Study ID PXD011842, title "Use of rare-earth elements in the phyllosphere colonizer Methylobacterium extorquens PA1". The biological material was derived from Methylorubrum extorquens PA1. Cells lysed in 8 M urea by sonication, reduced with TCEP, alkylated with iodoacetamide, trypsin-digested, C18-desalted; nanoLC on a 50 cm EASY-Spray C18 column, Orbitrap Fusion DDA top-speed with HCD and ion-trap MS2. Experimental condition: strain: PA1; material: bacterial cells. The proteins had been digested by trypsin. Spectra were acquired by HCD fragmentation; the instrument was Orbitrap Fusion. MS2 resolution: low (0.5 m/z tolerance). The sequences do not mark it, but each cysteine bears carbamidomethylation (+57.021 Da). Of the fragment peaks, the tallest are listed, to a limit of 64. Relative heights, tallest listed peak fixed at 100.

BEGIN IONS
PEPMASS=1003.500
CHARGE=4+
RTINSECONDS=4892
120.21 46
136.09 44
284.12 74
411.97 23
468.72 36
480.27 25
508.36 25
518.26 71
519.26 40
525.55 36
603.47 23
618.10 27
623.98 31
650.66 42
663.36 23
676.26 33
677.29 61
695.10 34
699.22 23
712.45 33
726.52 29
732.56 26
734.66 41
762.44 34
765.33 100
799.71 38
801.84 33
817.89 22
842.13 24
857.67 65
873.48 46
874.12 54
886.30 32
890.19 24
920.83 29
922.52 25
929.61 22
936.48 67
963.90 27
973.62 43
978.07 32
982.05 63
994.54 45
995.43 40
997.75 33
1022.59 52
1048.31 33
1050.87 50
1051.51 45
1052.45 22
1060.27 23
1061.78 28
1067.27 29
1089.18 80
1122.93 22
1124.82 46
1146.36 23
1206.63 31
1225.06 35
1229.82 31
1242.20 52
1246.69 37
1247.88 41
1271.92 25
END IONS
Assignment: RAIPLVHVSTDYVFDGSGEGFYAPDAPVNPQSVYGASK
Reliability: 90%
Other candidates: nothing close
Modified residues: none; Calculated mass: 4009.9486 Da; Share of listed intensity explained: 30%; Protein: dTDP-4-dehydrorhamnose reductase (rfbD, A0AAX3WPJ2); Position in protein: 92-129; Protein's organism: Methylorubrum extorquens; Measured neutral mass: 4009.971 Da; Residues the ladder does not order: R1-V6, H7-S9, T10-Y12, F14-D15, G18-E19, Y22-A26, P27-N29, P30-V33, Y34-K38
Peaks accounted for: y5 = 525.55, y9 = 936.48, y12 = 1246.69, b6 = 650.66, b9 = 973.62, b12(2+) = 677.29, b13(2+) = 726.52, b15(2+) = 857.67, b16(2+) = 886.30, b17(2+) = 929.61, b19(2+) = 1022.59, b20(2+) = 1051.51, b21(2+) = 1124.82, b26(3+) = 922.52, y5-NH3 = 508.36, y25-H2O(2+) = 1271.92, imm F = 120.21, imm Y = 136.09